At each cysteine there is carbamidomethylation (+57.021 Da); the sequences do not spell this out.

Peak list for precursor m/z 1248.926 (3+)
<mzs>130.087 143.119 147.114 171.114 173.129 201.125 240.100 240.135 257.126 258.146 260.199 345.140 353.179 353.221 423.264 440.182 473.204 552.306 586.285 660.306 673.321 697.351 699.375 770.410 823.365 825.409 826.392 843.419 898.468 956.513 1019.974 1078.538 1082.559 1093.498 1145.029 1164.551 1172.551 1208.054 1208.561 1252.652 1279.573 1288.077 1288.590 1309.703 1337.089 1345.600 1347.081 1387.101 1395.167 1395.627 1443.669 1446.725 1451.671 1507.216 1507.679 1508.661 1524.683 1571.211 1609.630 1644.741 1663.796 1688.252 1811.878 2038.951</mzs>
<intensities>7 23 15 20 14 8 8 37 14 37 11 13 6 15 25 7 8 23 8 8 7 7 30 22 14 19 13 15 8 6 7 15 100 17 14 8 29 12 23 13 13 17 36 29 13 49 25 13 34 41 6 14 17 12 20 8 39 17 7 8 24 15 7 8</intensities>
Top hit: GISLSEQQLVDCAGTFNNFGCHGGLPSQAFEYIK (prob. 0.99)
Mods: only the fixed ones
Theoretical neutral mass: 3743.7348 Da
Precursor neutral mass: 3743.756 Da
Residues the ladder does not order: G1-I2, L4-Q8, G14-T15, N17-F19, G20-C21, G24-L25, P26-S27
Peak annotations:
- y1-17, 130.087
- a2, 143.119
- y1, 147.114
- b2, 171.114
- IS-28 internal, 173.129
- IS internal, 201.125
- b3-18, 240.135
- QQ internal, 257.126
- b3, 258.146
- y2, 260.199
- SEQ internal, 345.140
- b4-18, 353.221
- y3, 423.264
- FEY internal, 440.182
- SEQQ internal, 473.204
- y4, 552.306
- PSQAFE internal, 660.306
- b7-18, 697.351
- y5, 699.375
- y6, 770.410
- b8-18, 825.409
- b8-17, 826.392
- b8, 843.419
- y7, 898.468
- b9, 956.513
- y18(2+), 1019.974
- y9, 1082.559
- y19(2+), 1093.498
- y21(2+), 1172.551
- y22(2+), 1208.054
- y22(2+) iso1, 1208.561
- y11, 1252.652
- y23-17(2+), 1279.573
- y23(2+), 1288.077
- y23(2+) iso1, 1288.590
- y12, 1309.703
- y24-17(2+), 1337.089
- y24(2+), 1345.600
- y13, 1446.725
- y26(2+), 1451.671
- y28-17(2+), 1571.211
- y15, 1663.796
- y18, 2038.951

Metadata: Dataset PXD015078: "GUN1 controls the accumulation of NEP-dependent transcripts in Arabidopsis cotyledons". Sample organism: Arabidopsis thaliana. The sample: strain: Col-0; genotype: wild type; material: seedlings (cotyledons); treatment: lincomycin; time: 6 days after sowing; extract: soluble protein fraction. Proteins were digested with trypsin. MS instrument: Q Exactive.